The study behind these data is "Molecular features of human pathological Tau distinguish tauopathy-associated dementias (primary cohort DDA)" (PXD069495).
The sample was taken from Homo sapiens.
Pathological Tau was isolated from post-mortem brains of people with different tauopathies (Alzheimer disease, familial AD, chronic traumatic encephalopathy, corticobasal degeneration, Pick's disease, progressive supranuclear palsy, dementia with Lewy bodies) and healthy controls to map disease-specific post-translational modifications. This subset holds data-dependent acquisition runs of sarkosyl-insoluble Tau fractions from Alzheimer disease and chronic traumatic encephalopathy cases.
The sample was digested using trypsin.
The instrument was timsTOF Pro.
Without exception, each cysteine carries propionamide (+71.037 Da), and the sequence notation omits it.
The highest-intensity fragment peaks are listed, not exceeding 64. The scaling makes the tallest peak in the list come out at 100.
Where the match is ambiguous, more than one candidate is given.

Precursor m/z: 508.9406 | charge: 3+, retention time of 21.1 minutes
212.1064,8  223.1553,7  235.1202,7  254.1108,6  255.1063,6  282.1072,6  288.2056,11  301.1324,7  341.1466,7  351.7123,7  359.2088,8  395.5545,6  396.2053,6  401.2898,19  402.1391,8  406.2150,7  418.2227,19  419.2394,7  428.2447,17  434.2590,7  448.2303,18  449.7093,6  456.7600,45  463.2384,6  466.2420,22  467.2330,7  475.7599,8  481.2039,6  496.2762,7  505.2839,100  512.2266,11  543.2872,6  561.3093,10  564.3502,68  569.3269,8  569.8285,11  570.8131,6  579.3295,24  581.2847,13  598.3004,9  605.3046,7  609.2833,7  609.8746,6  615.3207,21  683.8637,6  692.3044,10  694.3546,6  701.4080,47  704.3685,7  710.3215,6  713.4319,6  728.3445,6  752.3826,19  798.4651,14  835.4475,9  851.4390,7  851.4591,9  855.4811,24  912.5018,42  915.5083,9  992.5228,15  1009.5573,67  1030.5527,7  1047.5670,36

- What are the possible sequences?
  GTNDKPGGPHYILR
Conf.: 99%

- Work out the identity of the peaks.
  235.12	int(PH)
255.11	b3-H2O
288.21	y2
401.29	y3
428.24	y7(2+)
456.76	y8(2+)
505.28	y9(2+)
564.35	y4
569.33	y10(2+)
569.83	y10(2+) isotope
683.86	y12(2+)
701.41	y5
710.32	b8-NH3
798.47	y6
855.48	y7
912.50	y8
992.52	y9-NH3
1009.56	y9